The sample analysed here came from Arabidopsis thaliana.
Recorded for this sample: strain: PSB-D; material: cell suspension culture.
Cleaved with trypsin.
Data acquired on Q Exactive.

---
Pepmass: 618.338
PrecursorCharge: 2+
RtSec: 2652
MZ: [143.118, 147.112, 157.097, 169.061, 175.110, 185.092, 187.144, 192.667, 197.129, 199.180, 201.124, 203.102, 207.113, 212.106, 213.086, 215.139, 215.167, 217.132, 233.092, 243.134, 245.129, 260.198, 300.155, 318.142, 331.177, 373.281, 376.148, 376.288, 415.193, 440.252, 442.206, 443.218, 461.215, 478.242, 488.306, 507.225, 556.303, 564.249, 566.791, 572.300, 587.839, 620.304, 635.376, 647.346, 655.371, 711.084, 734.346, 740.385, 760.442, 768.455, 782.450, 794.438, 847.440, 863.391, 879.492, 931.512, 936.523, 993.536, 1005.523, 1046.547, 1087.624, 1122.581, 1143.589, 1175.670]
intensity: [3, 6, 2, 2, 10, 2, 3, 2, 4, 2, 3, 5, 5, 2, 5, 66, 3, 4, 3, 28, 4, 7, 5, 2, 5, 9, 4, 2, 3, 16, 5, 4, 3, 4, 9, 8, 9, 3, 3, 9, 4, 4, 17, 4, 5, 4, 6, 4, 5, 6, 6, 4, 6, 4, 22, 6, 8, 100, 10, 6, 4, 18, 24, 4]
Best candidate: LEGGPFFDLLK (99%)
Chemical formula: C60H90N12O16 | Matched intensity: 62% | Order not shown by the fragments: none
Fragment ions: 993.54 y9, 215.14 a2, 243.13 b2, 879.49 y7, 1122.58 y10, 635.38 y5, 440.25 y7^2, 488.31 y4, 373.28 y3, 507.23 internal PFFD, 936.52 y8, 260.20 y2, 147.11 y1, 782.45 y6, 300.16 b3, 620.30 internal PFFDL, 217.13 internal PF-CO, 245.13 internal PF, 863.39 b8
Probable second peptide in the scan: TTGLTSFPDYLVLHMR, 3+, precursor 617.65. Ions: 203.10 b2, 443.22 y3, 556.30 y4, 655.37 y5, 768.46 y6, 931.51 y7, 1046.55 y8, 1143.59 y9